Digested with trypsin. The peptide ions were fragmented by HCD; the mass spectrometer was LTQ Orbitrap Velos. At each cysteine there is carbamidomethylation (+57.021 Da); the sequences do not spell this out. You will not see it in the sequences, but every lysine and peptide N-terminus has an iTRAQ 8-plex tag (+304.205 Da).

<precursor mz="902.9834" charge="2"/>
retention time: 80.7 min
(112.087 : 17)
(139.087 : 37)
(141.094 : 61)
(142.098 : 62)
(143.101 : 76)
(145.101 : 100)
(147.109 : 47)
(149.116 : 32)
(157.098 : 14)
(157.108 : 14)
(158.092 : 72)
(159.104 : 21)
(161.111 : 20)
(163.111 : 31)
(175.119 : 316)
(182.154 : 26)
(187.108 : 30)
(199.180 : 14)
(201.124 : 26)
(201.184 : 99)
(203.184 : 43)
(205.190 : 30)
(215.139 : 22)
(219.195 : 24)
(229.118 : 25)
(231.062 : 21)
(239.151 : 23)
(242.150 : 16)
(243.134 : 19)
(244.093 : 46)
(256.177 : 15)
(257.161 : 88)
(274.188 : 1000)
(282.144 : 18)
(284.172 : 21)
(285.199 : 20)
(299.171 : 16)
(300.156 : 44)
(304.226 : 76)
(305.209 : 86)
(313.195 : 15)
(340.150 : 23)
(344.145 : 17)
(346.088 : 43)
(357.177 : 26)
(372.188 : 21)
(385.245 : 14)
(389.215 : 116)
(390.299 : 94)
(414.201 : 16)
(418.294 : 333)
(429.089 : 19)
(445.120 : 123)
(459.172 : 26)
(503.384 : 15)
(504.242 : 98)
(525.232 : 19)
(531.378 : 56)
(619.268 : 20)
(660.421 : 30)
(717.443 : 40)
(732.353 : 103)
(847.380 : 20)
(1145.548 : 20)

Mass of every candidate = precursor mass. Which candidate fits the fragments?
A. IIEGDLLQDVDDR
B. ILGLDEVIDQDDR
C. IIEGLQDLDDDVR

Chosen: C (IIEGLQDLDDDVR).

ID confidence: 0.99
Ions assigned: y2 at 274.188; b1 at 418.294; y1 at 175.119; y3 at 389.215; y6 at 732.353; y4 at 504.242; a1 at 390.299; y2-NH3 at 257.161; whole tag at 305.209; y1-NH3 at 158.092; b2 at 531.378; internal QD at 244.093; internal IEG at 300.156; internal DDD at 346.088; b4 at 717.443; b3 at 660.421; internal DL-CO at 201.124; internal LQD at 357.177; internal DLDD at 459.172; internal DL at 229.118; internal IE-CO at 215.139; internal DD at 231.062; y3-NH3 at 372.188; y5 at 619.268; y7 at 847.380; y10 at 1145.548; internal IE at 243.134; internal IEG-H2O at 282.144; internal DLD at 344.145; immonium R-NH3 at 112.087; internal LQ at 242.150; internal GLQD at 414.201; internal GLQ at 299.171; a2 at 503.384; y2-H2O at 256.177; y1-H2O at 157.108